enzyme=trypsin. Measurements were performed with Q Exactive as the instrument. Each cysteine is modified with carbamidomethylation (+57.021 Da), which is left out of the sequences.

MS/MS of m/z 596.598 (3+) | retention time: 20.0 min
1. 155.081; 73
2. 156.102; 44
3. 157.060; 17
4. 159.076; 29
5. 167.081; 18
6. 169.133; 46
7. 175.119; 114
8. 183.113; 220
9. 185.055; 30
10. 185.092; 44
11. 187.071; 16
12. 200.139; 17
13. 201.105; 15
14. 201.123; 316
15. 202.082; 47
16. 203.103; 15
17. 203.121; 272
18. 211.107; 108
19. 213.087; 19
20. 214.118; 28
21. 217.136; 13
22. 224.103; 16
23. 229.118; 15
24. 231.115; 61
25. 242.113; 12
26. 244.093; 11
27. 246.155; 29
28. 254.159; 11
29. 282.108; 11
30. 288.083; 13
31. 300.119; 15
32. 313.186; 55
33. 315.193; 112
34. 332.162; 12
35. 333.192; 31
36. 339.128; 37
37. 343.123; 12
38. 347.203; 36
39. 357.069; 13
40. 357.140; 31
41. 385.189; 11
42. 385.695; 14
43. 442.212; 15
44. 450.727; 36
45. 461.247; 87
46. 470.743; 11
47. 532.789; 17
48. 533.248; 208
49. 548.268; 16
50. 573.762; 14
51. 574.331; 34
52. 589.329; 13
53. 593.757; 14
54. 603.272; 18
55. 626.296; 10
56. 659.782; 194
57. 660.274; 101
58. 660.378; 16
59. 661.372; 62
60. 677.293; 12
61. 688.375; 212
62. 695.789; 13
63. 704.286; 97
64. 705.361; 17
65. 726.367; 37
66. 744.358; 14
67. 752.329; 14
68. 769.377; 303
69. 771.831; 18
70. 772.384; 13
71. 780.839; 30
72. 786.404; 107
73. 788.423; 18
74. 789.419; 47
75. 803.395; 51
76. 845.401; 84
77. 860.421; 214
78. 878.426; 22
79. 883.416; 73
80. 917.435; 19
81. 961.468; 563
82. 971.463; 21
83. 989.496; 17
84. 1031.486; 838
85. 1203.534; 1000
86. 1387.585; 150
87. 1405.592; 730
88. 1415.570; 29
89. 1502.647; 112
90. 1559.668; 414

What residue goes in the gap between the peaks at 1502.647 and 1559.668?
Gap 57.021: glycine (G), residue mass 57.021.

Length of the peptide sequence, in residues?
16 residues in total.

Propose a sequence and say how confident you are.
- EVGPSDGDMNPRPCTR (prob. 0.99)

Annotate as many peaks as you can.
155.08 [internal-GP], 167.08 [internal-PS-H2O], 175.12 [y1], 185.09 [internal-PS], 201.12 [a2], 211.11 [b2-H2O], 224.10 [internal-GPS-H2O], 229.12 [b2], 242.11 [internal-GPS], 254.16 [internal-PR], 282.11 [internal-PSD-H2O], 288.08 [internal-DGD], 300.12 [internal-PSD], 357.14 [internal-GPSD], 385.19 [y6-NH3^2], 442.21 [y7-NH3^2], 450.73 [y7^2], 533.25 [y4], 573.76 [y9^2], 593.76 [y10-NH3^2], 659.78 [y11^2], 769.38 [y6-NH3], 771.83 [y14-NH3^2], 786.40 [y6], 883.42 [y7-NH3], 1031.49 [y8], 1203.53 [y10], 1387.59 [y12-H2O], 1405.59 [y12], 1502.65 [y13], 1559.67 [y14]
Further peaks fit a co-eluting peptide: MVTGDNINTAR (2+, m/z 596.29): 231.12 [b2], 246.16 [y2], 332.16 [b3], 347.20 [y3], 461.25 [y4], 574.33 [y5], 688.38 [y6], 803.40 [y7], 860.42 [y8], 961.47 [y9]